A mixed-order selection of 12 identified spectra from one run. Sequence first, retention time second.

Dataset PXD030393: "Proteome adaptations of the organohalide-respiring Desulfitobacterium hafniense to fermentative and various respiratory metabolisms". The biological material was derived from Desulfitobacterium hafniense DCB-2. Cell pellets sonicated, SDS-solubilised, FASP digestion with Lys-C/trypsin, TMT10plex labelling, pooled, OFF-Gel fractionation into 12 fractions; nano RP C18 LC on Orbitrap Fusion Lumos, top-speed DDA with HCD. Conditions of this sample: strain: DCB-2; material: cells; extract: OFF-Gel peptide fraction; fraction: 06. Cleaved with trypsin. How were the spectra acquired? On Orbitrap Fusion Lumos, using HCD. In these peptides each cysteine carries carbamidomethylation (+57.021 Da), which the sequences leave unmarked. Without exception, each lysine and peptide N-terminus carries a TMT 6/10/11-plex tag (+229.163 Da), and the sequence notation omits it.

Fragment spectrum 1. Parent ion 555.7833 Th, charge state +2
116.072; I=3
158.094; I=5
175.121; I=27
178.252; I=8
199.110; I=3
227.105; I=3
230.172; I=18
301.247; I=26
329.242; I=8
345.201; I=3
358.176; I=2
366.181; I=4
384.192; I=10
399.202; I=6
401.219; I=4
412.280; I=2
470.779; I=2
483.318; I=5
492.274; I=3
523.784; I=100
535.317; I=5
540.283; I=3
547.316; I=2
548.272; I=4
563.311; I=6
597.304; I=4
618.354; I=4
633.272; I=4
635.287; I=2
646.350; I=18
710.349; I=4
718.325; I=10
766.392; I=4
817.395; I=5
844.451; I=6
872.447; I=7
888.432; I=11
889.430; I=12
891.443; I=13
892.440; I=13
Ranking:
  VM[Dioxidation]AM[Oxidation]PER: 0.90
Ion assignments:
m/z 523.784: parent-CH4SO++
m/z 175.121: y1+
m/z 301.247: a1+
m/z 230.172: cleaved tag
m/z 646.350: b4-CH4SO+
m/z 718.325: y6-CH4SO+
m/z 384.192: y3-NH3+
m/z 329.242: b1+
m/z 872.447: b6-CH4SO+
m/z 563.311: b3+
m/z 158.094: y1-NH3+
m/z 535.317: a3+
m/z 710.349: b4+
m/z 401.219: y3+
m/z 492.274: b2+
Eluted at 48.4 min

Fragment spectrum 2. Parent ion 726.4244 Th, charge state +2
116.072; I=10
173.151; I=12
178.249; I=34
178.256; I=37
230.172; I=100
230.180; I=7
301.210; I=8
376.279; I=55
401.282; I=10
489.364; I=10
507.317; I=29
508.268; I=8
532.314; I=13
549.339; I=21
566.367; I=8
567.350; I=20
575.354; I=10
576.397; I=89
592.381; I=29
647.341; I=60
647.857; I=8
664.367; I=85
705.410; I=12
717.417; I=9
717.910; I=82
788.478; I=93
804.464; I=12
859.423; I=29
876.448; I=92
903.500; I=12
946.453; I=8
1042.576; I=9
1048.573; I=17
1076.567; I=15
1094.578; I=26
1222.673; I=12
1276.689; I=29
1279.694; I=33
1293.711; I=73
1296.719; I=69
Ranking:
  YRDPDSIK: 0.99
Ion assignments:
m/z 230.172: cleaved tag
m/z 788.478: y5+
m/z 876.448: b5+
m/z 576.397: y3+
m/z 664.367: b3+
m/z 717.910: parent-NH3++
m/z 647.341: b3-NH3+
m/z 376.279: y1+
m/z 859.423: b5-NH3+
m/z 549.339: b2+
m/z 1048.573: a7+
m/z 1076.567: b7+
m/z 532.314: b2-NH3+
m/z 903.500: y6+
m/z 489.364: y2+
m/z 717.417: parent-H2O++
m/z 1042.576: y7-NH3+
m/z 946.453: b6-NH3+
Eluted at 60.1 min

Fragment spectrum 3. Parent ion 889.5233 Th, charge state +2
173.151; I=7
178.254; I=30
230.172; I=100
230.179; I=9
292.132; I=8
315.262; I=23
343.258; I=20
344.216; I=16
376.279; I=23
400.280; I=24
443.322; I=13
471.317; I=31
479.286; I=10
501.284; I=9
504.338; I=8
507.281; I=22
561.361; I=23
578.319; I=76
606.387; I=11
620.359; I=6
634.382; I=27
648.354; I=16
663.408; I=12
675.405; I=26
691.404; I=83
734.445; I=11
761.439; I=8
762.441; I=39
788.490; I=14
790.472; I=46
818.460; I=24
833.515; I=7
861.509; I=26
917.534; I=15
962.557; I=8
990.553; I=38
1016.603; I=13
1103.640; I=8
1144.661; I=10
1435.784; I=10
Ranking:
  IGAYQVEINGQK: 0.99
Ion assignments:
m/z 230.172: cleaved tag
m/z 762.441: b5+
m/z 990.553: b7+
m/z 471.317: b3+
m/z 634.382: b4+
m/z 675.405: y4+
m/z 861.509: b6+
m/z 400.280: b2+
m/z 561.361: y3+
m/z 315.262: a1+
m/z 376.279: y1+
m/z 343.258: b1+
m/z 917.534: y6+
m/z 788.490: y5+
m/z 443.322: a3+
m/z 1016.603: y7+
m/z 606.387: a4+
m/z 734.445: a5+
m/z 1435.784: y11+
m/z 1144.661: y8+
m/z 1103.640: b8+
m/z 504.338: y2+
m/z 962.557: a7+
m/z 292.132: int. YQ
m/z 833.515: a6+
Eluted at 84.1 min

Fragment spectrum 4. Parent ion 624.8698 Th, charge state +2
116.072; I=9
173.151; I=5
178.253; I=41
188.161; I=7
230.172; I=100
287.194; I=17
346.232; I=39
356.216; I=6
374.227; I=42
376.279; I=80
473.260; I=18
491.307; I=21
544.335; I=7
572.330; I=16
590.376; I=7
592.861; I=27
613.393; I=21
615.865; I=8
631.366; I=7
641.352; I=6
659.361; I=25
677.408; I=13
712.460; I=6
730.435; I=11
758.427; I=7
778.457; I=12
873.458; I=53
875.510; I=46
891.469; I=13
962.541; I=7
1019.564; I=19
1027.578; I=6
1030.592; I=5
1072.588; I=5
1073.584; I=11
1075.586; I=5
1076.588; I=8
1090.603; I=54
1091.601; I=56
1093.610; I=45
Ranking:
  GSPTSVN[Deamidated]K: 0.99
Ion assignments:
m/z 230.172: cleaved tag
m/z 376.279: y1+
m/z 873.458: b7+
m/z 875.510: y6+
m/z 374.227: b2+
m/z 346.232: a2+
m/z 659.361: b5+
m/z 491.307: y2+
m/z 473.260: y7-NH3++
m/z 287.194: b1+
m/z 572.330: b4+
m/z 677.408: y4+
m/z 778.457: y5+
m/z 730.435: a6+
m/z 615.865: parent-H2O++
m/z 758.427: b6+
m/z 631.366: a5+
m/z 590.376: y3+
m/z 544.335: a4+
m/z 962.541: y7+
m/z 641.352: b5-H2O+
m/z 356.216: b2-H2O+
Eluted at 55.8 min

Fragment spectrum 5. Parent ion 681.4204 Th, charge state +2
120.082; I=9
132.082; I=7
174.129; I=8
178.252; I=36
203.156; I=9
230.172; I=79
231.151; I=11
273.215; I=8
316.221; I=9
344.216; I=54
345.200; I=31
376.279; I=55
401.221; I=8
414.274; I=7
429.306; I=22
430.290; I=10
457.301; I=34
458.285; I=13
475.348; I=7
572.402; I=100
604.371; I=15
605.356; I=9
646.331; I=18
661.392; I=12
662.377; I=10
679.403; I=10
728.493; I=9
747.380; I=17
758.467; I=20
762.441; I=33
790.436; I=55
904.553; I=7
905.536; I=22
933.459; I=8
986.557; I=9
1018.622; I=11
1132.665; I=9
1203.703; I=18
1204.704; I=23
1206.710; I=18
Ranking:
  NIFGQ[Deamidated]PVK: 0.98
Ion assignments:
m/z 572.402: y3+
m/z 230.172: cleaved tag
m/z 376.279: y1+
m/z 790.436: b5+
m/z 344.216: b1+
m/z 457.301: b2+
m/z 762.441: a5+
m/z 429.306: a2+
m/z 905.536: y6+
m/z 758.467: y5+
m/z 604.371: b3+
m/z 661.392: b4+
m/z 1018.622: y7+
m/z 316.221: a1+
m/z 120.082: imm F
m/z 986.557: b7+
m/z 475.348: y2+
Eluted at 86.5 min

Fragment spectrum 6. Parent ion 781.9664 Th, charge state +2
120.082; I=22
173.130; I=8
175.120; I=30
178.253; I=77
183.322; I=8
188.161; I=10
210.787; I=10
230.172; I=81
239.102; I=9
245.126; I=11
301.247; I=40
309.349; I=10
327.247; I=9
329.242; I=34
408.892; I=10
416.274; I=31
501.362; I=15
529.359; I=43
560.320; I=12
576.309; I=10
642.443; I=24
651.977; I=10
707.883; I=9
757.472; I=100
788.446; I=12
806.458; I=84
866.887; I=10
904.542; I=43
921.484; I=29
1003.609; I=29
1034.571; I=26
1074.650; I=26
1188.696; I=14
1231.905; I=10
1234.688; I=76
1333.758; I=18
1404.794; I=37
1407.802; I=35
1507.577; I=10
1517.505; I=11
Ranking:
  VSLIDFVANLSR: 0.99
Ion assignments:
m/z 757.472: b5+
m/z 806.458: y7+
m/z 230.172: cleaved tag
m/z 1234.688: y11+
m/z 904.542: b6+
m/z 529.359: b3+
m/z 301.247: a1+
m/z 329.242: b1+
m/z 416.274: b2+
m/z 175.120: y1+
m/z 921.484: y8+
m/z 1003.609: b7+
m/z 1034.571: y9+
m/z 1074.650: b8+
m/z 642.443: b4+
m/z 120.082: imm F
m/z 501.362: a3+
m/z 1188.696: b9+
m/z 788.446: y7-H2O+
m/z 560.320: y5+
m/z 245.126: y2-NH3+
Eluted at 124.8 min

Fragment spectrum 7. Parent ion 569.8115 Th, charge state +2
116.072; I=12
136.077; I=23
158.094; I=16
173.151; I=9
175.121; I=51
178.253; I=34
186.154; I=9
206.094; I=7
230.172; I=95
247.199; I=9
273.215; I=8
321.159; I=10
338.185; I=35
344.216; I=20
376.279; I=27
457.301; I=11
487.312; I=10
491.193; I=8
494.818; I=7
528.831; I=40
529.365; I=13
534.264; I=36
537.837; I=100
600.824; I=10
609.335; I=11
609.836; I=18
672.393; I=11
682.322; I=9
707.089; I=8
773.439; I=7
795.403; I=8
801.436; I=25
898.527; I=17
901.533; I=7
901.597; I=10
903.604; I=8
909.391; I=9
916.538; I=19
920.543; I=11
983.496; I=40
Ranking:
  NIGGTEYR: 0.99
Ion assignments:
m/z 230.172: cleaved tag
m/z 175.121: y1+
m/z 338.185: y2+
m/z 801.436: b6+
m/z 136.077: imm Y
m/z 344.216: b1+
m/z 158.094: y1-NH3+
m/z 457.301: b2+
m/z 672.393: b5+
m/z 321.159: y2-NH3+
m/z 682.322: y6+
m/z 795.403: y7+
m/z 773.439: a6+
Eluted at 55.8 min

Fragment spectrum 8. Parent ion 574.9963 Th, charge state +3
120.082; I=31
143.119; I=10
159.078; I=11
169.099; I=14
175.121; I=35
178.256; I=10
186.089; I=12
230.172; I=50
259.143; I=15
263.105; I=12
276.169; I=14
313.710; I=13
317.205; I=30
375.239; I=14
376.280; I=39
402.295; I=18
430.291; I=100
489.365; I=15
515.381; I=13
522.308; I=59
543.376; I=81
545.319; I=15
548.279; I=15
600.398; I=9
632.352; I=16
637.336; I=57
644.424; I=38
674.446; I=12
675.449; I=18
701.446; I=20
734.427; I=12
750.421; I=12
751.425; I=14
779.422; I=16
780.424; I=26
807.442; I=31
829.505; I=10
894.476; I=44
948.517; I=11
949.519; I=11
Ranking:
  SLITGQSGIDFVTR: 0.99
Ion assignments:
m/z 430.291: b2+
m/z 543.376: b3+
m/z 522.308: y4+
m/z 637.336: y5+
m/z 230.172: cleaved tag
m/z 894.476: y8+
m/z 644.424: b4+
m/z 175.121: y1+
m/z 120.082: imm F
m/z 807.442: y7+
m/z 317.205: b1+
m/z 701.446: b5+
m/z 402.295: a2+
m/z 259.143: y2-NH3+
m/z 375.239: y3+
m/z 276.169: y2+
m/z 515.381: a3+
m/z 263.105: int. DF
m/z 186.089: int. GQ
m/z 750.421: y6+
m/z 159.078: int. TG
m/z 829.505: b6+
Eluted at 95.7 min

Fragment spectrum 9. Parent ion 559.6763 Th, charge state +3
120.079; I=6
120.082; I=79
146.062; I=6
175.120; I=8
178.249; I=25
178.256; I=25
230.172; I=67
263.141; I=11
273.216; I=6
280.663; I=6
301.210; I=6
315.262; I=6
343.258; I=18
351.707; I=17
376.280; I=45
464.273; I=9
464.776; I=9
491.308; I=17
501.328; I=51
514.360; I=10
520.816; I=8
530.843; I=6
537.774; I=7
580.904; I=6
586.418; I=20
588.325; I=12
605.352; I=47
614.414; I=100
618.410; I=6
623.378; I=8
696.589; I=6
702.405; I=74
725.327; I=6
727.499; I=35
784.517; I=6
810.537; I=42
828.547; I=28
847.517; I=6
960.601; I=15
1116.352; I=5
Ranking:
  ITGLITFPNN[Deamidated]K: 0.99
Ion assignments:
m/z 614.414: b4+
m/z 120.082: imm F
m/z 702.405: y4+
m/z 230.172: cleaved tag
m/z 501.328: b3+
m/z 605.352: y3+
m/z 376.280: y1+
m/z 810.537: b6-H2O+
m/z 727.499: b5+
m/z 828.547: b6+
m/z 586.418: a4+
m/z 343.258: b1+
m/z 351.707: y4++
m/z 491.308: y2+
m/z 588.325: y3-NH3+
m/z 315.262: a1+
Eluted at 106.7 min

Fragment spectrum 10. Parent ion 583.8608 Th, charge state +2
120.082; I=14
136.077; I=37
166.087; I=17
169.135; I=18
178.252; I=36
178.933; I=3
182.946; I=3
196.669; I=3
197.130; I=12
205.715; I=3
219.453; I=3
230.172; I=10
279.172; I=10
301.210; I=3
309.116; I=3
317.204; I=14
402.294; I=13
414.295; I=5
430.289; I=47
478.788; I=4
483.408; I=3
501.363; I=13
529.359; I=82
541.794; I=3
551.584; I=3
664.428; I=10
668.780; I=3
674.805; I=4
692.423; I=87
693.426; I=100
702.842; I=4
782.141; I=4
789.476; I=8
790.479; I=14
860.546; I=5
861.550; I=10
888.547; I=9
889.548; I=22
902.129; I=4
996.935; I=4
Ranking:
  SLVYPVLF: 0.99
Ion assignments:
m/z 692.423: b4+
m/z 529.359: b3+
m/z 430.289: b2+
m/z 136.077: imm Y
m/z 169.135: int. PV-CO
m/z 166.087: y1+
m/z 120.082: imm F
m/z 317.204: b1+
m/z 501.363: a3+
m/z 402.294: a2+
m/z 197.130: int. PV
m/z 230.172: cleaved tag
m/z 664.428: a4+
m/z 279.172: y2+
m/z 888.547: b6+
m/z 789.476: b5+
m/z 860.546: a6+
Eluted at 126.1 min

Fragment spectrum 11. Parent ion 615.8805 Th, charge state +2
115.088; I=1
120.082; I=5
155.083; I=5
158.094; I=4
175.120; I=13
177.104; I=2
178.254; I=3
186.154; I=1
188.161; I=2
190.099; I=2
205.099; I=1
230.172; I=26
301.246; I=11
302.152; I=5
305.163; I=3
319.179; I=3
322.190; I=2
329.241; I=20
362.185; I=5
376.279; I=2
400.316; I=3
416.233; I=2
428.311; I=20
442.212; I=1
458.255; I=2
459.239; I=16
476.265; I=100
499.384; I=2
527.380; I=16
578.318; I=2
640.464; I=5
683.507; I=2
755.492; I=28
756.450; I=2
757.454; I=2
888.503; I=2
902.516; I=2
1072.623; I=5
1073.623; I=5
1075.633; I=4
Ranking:
  VVVIDPGFR: 0.99
Ion assignments:
m/z 476.265: y4+
m/z 755.492: b5+
m/z 230.172: cleaved tag
m/z 428.311: b2+
m/z 329.241: b1+
m/z 527.380: b3+
m/z 459.239: y4-NH3+
m/z 175.120: y1+
m/z 301.246: a1+
m/z 640.464: b4+
m/z 120.082: imm F
m/z 155.083: int. PG
m/z 302.152: int. PGF
m/z 362.185: y3-NH3+
m/z 158.094: y1-NH3+
m/z 305.163: y2-NH3+
m/z 400.316: a2+
m/z 499.384: a3+
m/z 458.255: y4-H2O+
m/z 177.104: int. GF-CO
m/z 322.190: y2+
m/z 902.516: y8+
m/z 205.099: int. GF
Eluted at 93.2 min

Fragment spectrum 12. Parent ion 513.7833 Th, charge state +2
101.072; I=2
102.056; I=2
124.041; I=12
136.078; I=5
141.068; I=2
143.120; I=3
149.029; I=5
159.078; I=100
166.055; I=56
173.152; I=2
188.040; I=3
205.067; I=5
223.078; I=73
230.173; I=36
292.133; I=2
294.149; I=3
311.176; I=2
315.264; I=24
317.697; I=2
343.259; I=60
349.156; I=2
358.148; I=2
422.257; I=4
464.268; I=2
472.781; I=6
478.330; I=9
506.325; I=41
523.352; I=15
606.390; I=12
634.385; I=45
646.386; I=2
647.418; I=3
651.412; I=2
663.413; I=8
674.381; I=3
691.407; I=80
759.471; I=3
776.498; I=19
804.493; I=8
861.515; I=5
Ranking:
  LYQGIGM[Oxidation]: 0.99
Ion assignments:
m/z 159.078: y2-CH4SO+
m/z 691.407: b4+
m/z 223.078: y2+
m/z 343.259: b1+
m/z 166.055: y1+
m/z 634.385: b3+
m/z 506.325: b2+
m/z 230.173: cleaved tag
m/z 315.264: a1+
m/z 776.498: a5+
m/z 606.390: a3+
m/z 478.330: a2+
m/z 663.413: a4+
m/z 804.493: b5+
m/z 205.067: y2-H2O+
m/z 136.078: imm Y
m/z 861.515: b6+
m/z 674.381: b4-NH3+
m/z 292.133: int. YQ
m/z 349.156: int. YQG
m/z 102.056: y1-CH4SO+
m/z 101.072: imm Q
Eluted at 82.7 min